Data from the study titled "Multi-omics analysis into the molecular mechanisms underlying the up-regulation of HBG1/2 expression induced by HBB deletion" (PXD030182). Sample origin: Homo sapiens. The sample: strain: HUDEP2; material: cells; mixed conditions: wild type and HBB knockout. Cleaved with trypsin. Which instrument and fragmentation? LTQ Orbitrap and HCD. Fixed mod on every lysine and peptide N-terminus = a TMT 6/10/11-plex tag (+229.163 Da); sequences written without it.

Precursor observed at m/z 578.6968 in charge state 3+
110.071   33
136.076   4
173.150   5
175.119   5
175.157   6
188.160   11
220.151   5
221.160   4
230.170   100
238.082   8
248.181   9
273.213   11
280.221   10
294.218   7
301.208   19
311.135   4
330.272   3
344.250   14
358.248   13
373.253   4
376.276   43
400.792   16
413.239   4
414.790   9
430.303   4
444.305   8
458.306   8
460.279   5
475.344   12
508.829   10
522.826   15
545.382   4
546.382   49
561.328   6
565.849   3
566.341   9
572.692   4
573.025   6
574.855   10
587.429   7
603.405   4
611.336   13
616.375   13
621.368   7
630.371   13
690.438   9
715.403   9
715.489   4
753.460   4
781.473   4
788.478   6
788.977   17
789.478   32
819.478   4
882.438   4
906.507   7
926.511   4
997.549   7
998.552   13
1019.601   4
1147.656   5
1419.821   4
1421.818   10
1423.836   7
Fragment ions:
mz,ion
230.170,whole tag
376.276,y1
522.826,b5 2+
358.248,b2 2+
414.790,b3 2+
566.341,b6 2+
690.438,y4
294.218,b1 2+
906.507,y6
587.429,b1
573.025,precursor-NH3 3+
1147.656,y8
572.692,precursor-H2O 3+
715.489,b2
603.405,y3
1019.601,y7
Proposed peptides:
1. KQLESSRAK | 0.85
2. something else | 0.15
Modified residues: only the fixed ones | Elemental formula: C67[13C]12H139N18[15N]3O21 | Theoretical neutral mass: 1733.0768 Da | Mass error: -4.7 ppm | Share of listed intensity explained: 35% | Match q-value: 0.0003 | Organism: Homo sapiens | Precursor neutral mass: 1733.069 Da | Order taken from the database: E4-S5, R7-A8